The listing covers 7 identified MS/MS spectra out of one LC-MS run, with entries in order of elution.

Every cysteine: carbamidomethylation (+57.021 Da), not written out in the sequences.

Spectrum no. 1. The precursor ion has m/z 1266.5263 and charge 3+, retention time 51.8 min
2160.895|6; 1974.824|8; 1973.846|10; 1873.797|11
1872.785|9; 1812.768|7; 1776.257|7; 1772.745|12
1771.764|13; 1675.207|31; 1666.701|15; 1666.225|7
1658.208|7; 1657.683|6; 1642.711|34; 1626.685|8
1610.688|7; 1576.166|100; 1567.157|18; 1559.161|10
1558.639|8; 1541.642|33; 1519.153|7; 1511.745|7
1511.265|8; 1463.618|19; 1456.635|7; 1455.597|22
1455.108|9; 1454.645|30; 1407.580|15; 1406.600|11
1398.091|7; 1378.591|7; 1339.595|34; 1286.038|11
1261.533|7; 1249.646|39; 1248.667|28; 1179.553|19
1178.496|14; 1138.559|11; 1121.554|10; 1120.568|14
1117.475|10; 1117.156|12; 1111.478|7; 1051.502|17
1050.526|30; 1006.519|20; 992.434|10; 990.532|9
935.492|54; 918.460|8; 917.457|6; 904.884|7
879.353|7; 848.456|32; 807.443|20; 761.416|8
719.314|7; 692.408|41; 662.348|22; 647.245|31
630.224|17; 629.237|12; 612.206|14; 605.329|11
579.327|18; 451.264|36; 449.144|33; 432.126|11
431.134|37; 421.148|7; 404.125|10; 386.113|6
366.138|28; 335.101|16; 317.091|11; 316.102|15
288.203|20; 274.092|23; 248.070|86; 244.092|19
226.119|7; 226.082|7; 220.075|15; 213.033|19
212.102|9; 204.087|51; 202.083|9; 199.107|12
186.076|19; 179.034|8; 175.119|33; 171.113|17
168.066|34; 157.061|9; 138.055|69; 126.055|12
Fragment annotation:
y(1) +R: 175.119
y(2) +L: 288.203
y(3) +Y: 451.264
y(4) +Q: 579.327
y(5) +L: 692.408
y(6) +D: 807.443
y(7) +Q: 935.492
y(8) +D: 1050.526
y(9) +E: 1179.553
y(10) +C: 1339.595
y(11) +D: 1454.645
y(12) +S: 1541.642
y(13) +T: 1642.711
y(14) +E: 1771.764
y(15) +T: 1872.785
y(16) +T: 1973.846
y(24)(2+): 1406.600
y(25)(2+) +N: 1463.618
y(27)(2+) +PQ: 1576.166
y(28)(2+) +T: 1626.685
y(29)(2+) +P: 1675.207
b(2) +SC: 248.070
b(3) +S: 335.101
b(4) +N: 449.144
b(6) +PT: 647.245
y(7)-17: 918.460
y(11)-17(2+): 719.314
y(24)-17(2+): 1398.091
y(25)-17(2+): 1455.108
y(26)-17(2+): 1519.153
y(27)-18(2+): 1567.157
y(29)-18(2+): 1666.225
y(29)-17(2+): 1666.701
b(3)-18: 317.091
b(4)-18: 431.134
b(4)-17: 432.126
b(6)-18: 629.237
b(6)-17: 630.224
a(2): 220.075
a(4): 421.148
internal LG: 171.113
internal PT: 199.107
internal SN: 202.083
internal NP: 212.102
internal PQ: 226.119
internal DQ: 244.092
y(15) M+1: 1873.797
Sequence: SCSNPTPQNGGQHCLGETTETSDCEDQDLQYLR (very strong, 99%)

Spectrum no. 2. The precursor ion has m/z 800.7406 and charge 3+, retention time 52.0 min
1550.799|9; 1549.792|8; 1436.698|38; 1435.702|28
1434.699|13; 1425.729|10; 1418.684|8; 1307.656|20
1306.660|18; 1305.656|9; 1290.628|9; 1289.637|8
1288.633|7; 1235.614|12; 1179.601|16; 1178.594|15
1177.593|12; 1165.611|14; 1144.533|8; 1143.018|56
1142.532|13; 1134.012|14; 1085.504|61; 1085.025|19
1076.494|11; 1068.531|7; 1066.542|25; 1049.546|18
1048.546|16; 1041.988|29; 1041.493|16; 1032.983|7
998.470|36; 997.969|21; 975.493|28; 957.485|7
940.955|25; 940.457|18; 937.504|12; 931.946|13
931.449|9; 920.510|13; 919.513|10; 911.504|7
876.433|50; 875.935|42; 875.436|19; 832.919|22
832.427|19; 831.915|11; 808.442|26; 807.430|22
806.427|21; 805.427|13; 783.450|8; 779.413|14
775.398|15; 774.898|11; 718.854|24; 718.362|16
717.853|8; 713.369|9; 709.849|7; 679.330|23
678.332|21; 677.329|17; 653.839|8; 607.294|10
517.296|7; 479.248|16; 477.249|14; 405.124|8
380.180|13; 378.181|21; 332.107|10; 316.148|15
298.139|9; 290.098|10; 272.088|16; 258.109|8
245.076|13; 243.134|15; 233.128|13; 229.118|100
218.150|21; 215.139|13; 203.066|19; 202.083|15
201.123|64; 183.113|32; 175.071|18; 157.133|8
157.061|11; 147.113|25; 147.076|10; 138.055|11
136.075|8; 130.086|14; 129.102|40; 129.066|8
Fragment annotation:
y(1) +K: 147.113
y(4) +EQL: 517.296
y(7) +EYK: 937.504
y(8) +E: 1066.542
y(9) +V: 1165.611
y(11) +PY: 1425.729
y(11)(2+): 713.369
b(2) +LE: 243.134
b(9): 975.493
b(11) +PY: 1235.614
y(1)-18: 129.102
y(1)-17: 130.086
b(9)-18: 957.485
b(9)-18(2+): 479.248
b(17)-18(2+): 997.969
b(17)-17(2+): 998.470
a(2): 215.139
precursor-64(3+): 779.413
Imm-Y: 136.075
Sequence: LESLRAM[+15.9949]ASPYVEEYKEQLK (strong, 90%)

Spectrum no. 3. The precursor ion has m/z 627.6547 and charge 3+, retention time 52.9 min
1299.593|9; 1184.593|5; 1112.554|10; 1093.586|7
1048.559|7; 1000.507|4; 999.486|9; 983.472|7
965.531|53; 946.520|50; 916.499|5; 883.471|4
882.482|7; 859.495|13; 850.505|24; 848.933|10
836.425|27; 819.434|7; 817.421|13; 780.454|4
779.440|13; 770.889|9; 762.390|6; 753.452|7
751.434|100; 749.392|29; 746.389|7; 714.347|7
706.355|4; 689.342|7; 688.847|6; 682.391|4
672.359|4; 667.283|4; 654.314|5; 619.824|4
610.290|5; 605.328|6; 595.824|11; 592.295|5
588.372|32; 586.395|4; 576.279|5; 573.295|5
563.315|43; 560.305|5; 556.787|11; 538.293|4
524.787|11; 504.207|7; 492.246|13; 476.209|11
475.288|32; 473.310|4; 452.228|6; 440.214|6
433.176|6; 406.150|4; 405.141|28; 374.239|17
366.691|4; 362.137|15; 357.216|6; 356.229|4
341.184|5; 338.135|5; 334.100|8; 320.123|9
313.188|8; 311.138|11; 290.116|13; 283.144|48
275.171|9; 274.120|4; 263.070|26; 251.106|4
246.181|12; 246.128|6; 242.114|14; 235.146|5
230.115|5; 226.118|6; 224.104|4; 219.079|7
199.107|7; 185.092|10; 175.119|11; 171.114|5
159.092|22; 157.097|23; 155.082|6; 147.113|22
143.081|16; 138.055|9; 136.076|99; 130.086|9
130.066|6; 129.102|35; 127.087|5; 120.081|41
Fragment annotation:
y(1) +R: 175.119
y(5): 563.315
y(6) +W: 749.392
y(7) +S: 836.425
y(8) +Y: 999.486
y(11) +DGQ: 1299.593
y(12)(2+) +K: 714.347
y(13)(2+) +L: 770.889
y(15)(2+) +GV: 848.933
b(2) +SP: 185.092
b(3) +G: 242.114
b(4) +V: 341.184
y(6)-17(2+): 366.691
b(3)-18: 224.104
a(2): 157.097
a(4): 313.188
internal LKD: 357.216
Imm-Y: 136.076
Imm-W: 159.092
Sequence: SPGVLKDGQYSWSSTLR (very strong, 99%)
Likely interfering peptide: AAM[+15.9949]DVYLTQVK (2+), giving b(2) 143.081, y(1) 147.113, y(2) 246.181, b(3) 290.116, y(3) 374.239, b(4) 405.141, y(4) 475.288, y(5) 588.372, y(6) 751.434, y(7) 850.505, y(8) 965.531

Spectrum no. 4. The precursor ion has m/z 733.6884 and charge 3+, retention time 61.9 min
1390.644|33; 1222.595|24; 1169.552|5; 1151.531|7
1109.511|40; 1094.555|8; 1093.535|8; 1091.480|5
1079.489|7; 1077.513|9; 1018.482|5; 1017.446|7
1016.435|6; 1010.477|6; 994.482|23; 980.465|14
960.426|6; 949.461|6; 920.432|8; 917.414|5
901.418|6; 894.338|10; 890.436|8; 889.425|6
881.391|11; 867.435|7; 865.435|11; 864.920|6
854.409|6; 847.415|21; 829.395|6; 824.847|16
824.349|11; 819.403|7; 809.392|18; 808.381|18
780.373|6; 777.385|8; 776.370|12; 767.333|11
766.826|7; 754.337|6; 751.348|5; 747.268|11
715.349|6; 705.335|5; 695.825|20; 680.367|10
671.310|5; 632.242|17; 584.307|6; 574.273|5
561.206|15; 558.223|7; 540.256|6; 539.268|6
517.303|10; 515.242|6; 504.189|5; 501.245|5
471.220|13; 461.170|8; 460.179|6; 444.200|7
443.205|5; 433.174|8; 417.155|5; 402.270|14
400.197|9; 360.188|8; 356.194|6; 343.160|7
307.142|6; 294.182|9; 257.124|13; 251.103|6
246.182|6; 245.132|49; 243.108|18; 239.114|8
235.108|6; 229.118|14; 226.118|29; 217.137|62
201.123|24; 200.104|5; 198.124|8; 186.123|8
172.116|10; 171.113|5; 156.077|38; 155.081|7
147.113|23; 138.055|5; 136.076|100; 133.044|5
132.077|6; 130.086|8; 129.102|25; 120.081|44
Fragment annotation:
y(1) +K: 147.113
y(2) +C: 307.142
y(3) +H: 444.200
y(4) +A: 515.242
y(6) +SL: 715.349
y(8) +SF: 949.461
y(9) +Q: 1077.513
y(9)(2+): 539.268
y(12) +PTD: 1390.644
y(12)(2+): 695.825
y(14)(2+) +PQ: 808.381
y(15)(2+) +L: 864.920
b(2) +DL: 229.118
b(3) +N: 343.160
b(4) +Q: 471.220
b(5) +L: 584.307
y(1)-18: 129.102
y(1)-17: 130.086
y(13)-17(2+): 751.348
y(16)-17(2+): 920.432
a(2): 201.123
internal LNQ: 356.194
Imm-F: 120.081
Imm-C(cam): 133.044
Sequence: DLNQLPQPTDQSFSLAHCK (very strong, 99%)
Likely interfering peptide: MLIDGQEYDGVVK (2+), giving b(2) 245.132, y(2) 246.182, y(4) 402.270, y(9) 994.482, y(10) 1109.511, y(11) 1222.595

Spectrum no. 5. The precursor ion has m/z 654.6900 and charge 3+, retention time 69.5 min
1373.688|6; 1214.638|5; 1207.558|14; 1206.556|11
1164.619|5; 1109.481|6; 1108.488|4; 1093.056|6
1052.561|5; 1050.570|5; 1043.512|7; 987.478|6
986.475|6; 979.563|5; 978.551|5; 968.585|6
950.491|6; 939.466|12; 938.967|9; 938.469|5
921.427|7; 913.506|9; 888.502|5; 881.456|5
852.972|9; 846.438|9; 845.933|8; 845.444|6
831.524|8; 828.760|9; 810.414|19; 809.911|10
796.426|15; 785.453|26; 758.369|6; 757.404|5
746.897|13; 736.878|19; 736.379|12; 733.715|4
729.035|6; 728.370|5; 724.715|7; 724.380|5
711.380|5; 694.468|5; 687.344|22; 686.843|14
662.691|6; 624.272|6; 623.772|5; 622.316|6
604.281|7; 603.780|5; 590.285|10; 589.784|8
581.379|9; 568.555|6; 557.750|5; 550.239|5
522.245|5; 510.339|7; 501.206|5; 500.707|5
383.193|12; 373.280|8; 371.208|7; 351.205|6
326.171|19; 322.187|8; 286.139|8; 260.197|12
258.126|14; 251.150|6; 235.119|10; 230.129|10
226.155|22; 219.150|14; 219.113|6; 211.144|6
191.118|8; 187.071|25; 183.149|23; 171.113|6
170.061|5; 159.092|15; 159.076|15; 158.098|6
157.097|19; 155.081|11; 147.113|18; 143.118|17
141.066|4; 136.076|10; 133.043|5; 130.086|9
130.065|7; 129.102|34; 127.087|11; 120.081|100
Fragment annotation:
y(7): 785.453
y(8) +Q: 913.506
y(9) +H: 1050.570
y(10) +N: 1164.619
y(13)(2+) +GSL: 711.380
y(14)(2+) +A: 746.897
y(15)(2+) +V: 796.426
y(16)(2+) +L: 852.972
y(17)(2+) +A: 888.502
b(2) +WA: 258.126
b(3) +L: 371.208
a(2): 230.129
Imm-W: 159.092
Sequence: WALVAGSLNHQPSIEALR (strong, 90%)

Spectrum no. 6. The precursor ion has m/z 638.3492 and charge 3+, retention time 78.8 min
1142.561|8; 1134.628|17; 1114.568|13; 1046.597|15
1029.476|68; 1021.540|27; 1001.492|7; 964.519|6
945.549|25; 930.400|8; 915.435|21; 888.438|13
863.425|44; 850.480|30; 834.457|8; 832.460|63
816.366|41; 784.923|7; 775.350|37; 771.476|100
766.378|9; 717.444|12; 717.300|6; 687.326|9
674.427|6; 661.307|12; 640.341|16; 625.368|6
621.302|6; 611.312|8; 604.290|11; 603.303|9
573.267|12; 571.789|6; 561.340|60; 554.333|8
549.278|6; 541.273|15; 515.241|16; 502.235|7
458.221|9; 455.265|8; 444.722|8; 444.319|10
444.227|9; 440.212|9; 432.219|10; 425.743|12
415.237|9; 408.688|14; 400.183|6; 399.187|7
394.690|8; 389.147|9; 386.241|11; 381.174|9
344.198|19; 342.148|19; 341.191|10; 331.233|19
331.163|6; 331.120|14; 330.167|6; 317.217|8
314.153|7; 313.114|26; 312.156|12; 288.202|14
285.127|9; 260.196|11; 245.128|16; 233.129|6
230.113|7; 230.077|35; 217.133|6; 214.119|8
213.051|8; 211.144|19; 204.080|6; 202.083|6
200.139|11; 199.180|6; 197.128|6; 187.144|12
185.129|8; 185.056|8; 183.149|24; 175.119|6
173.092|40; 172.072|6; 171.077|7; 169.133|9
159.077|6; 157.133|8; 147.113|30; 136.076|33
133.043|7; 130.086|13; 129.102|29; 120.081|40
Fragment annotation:
y(1) +K: 147.113
y(3) +VA: 317.217
y(5) +PF: 561.340
y(6) +L: 674.427
y(7) +P: 771.476
y(7)(2+): 386.241
b(6): 687.326
b(7) +E: 816.366
b(7)(2+): 408.688
b(8) +V: 915.435
b(8)(2+): 458.221
b(9) +N: 1029.476
b(9)(2+): 515.241
b(10) +I: 1142.561
b(10)(2+): 571.789
y(1)-17: 130.086
y(2)-18: 200.139
b(11)-18(2+): 611.312
a(2): 129.102
a(10): 1114.568
internal PFV: 344.198
internal QME: 389.147
internal PFVA: 415.237
internal PLPF: 455.265
internal PLPFV: 554.333
internal PLPFVA: 625.368
Imm-F: 120.081
Sequence: VGDRQMEVNIPLPFVAK (very strong, 99%)
Likely interfering peptide: DNTIDCIIAIK (2+), giving b(2) 230.077, y(2) 260.196, y(3) 331.233, y(4) 444.319, y(7) 832.460, y(8) 945.549, y(9) 1046.597

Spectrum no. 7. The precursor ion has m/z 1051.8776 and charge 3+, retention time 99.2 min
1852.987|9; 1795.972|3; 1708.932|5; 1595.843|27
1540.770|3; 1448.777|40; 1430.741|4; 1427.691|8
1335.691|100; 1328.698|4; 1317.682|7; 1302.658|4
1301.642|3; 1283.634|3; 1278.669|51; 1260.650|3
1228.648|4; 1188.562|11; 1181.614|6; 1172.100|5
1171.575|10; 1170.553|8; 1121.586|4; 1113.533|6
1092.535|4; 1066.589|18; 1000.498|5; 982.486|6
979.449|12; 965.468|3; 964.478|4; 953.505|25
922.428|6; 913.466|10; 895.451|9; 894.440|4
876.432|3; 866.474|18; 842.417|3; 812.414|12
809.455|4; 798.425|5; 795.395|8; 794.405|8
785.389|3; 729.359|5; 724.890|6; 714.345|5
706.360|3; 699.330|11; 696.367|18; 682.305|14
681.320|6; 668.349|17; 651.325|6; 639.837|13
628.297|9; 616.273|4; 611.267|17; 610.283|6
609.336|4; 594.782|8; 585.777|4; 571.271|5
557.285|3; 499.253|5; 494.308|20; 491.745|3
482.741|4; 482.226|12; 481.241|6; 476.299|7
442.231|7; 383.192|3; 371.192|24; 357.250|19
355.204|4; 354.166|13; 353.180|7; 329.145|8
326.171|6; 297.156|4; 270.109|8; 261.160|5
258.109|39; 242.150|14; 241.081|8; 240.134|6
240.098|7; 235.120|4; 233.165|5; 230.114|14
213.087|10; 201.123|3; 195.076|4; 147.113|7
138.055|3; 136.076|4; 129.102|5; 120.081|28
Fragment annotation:
y(1) +K: 147.113
y(3) +PL: 357.250
y(4) +H: 494.308
y(5) +D: 609.336
y(6) +S: 696.367
y(7) +I: 809.455
y(8) +G: 866.474
y(9) +S: 953.505
y(10) +L: 1066.589
y(11) +D: 1181.614
y(12) +P: 1278.669
y(12)(2+): 639.837
y(13) +G: 1335.691
y(13)(2+): 668.349
y(14) +L: 1448.777
y(14)(2+): 724.890
y(15) +F: 1595.843
y(15)(2+): 798.425
y(16) +L: 1708.932
y(17) +S: 1795.972
y(18) +G: 1852.987
b(2) +QE: 258.109
b(3) +L: 371.192
b(4) +Q: 499.253
b(5) +E: 628.297
b(6) +A: 699.330
b(7) +L: 812.414
b(8) +T: 913.466
b(9) +S: 1000.498
b(11) +MG: 1188.562
b(12) +L: 1301.642
y(1)-18: 129.102
y(4)-18: 476.299
y(12)-18: 1260.650
y(13)-18: 1317.682
b(2)-18: 240.098
b(2)-17: 241.081
b(3)-18: 353.180
b(3)-17: 354.166
b(4)-18: 481.241
b(4)-17: 482.226
b(5)-18: 610.283
b(5)-17: 611.267
b(6)-18: 681.320
b(6)-17: 682.305
b(7)-18: 794.405
b(7)-17: 795.395
b(8)-18: 895.451
b(9)-18: 982.486
b(10)-18: 1113.533
b(11)-18: 1170.553
b(12)-18: 1283.634
b(14)-18: 1427.691
b(15)-18: 1540.770
a(2): 230.114
internal SL: 201.123
internal PD: 213.087
internal LF-28: 233.165
internal HP: 235.120
internal LQ: 242.150
internal LF: 261.160
internal GPD: 270.109
internal PDL: 326.171
internal QEA: 329.145
internal LGPD: 383.192
internal LQEA: 442.231
Imm-F: 120.081
Sequence: QELQEALTSMGLGSLFLGPDLSGISDHPLK (very strong, 99%)

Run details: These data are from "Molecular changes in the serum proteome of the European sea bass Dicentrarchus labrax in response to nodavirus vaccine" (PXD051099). The sample derives from Dicentrarchus labrax. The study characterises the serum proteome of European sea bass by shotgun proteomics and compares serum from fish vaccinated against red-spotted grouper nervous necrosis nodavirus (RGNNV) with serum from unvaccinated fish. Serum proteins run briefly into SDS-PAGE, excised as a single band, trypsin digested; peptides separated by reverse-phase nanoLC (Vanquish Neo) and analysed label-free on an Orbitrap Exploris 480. Recorded for this sample: material: blood serum. enzyme=trypsin. What were the spectra measured on? Orbitrap Exploris 480.